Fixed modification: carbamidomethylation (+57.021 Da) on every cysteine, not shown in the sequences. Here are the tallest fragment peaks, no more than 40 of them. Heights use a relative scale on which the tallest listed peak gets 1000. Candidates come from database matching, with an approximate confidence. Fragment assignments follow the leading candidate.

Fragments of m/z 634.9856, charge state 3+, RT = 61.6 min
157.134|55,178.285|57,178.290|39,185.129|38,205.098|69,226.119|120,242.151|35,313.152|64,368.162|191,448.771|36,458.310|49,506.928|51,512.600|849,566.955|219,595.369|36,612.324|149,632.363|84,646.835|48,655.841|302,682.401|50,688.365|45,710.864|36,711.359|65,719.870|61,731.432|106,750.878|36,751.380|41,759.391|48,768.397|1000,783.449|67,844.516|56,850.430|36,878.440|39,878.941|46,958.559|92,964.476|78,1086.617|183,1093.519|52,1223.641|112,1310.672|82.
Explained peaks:
* 458.310 = y4
* 595.369 = y5 +H
* 682.401 = y6 +S
* 783.449 = y7 +T
* 448.771 = y8 2+ +L
* 1223.641 = y11 +PDD
* 612.324 = y11 2+
* 1310.672 = y12 +S
* 655.841 = y12 2+
* 719.870 = y13 2+ +Q
* 768.397 = y14 2+ +P
* 512.600 = y14 3+
* 566.955 = y15 3+ +Y
* 878.440 = y16 2+ +G
* 205.098 = b2 +FG
* 368.162 = b3 +Y
* 646.835 = y12-H2O 2+
* 710.864 = y13-H2O 2+
* 711.359 = y13-NH3 2+
* 759.391 = y14-H2O 2+
* 157.134 = int AI-CO
* 185.129 = int AI
* 226.119 = int PQ
* 313.152 = int PQS
* 878.941 = y16 2+ 13C
Match: FGYPQSPDDLTSHAIVR (99%)
Calculated mass: 1901.9272 Da
Intensity explained: 79%
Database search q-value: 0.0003
Protein's organism: Escherichia coli
Precursor neutral mass: 1901.935 Da
Order taken from the database: P7-D9, A14-R17

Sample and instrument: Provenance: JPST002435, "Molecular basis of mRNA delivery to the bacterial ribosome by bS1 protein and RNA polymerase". Taxon: Escherichia coli. The study examines how the 30S ribosomal subunit is recruited to mRNAs by ribosomal protein bS1 and RNA polymerase, combining cryo-EM, single-molecule fluorescence and whole-cell cross-linking mass spectrometry. These runs are peptide size-exclusion fractions of one cross-linked E. coli sample enriched by RNA polymerase (RpoB) pull-down, each injected once or twice. The sample: fraction: peptide SEC fraction 10. Enzyme used for proteolysis: trypsin. Instrument: Orbitrap Fusion Lumos (fragmentation by HCD).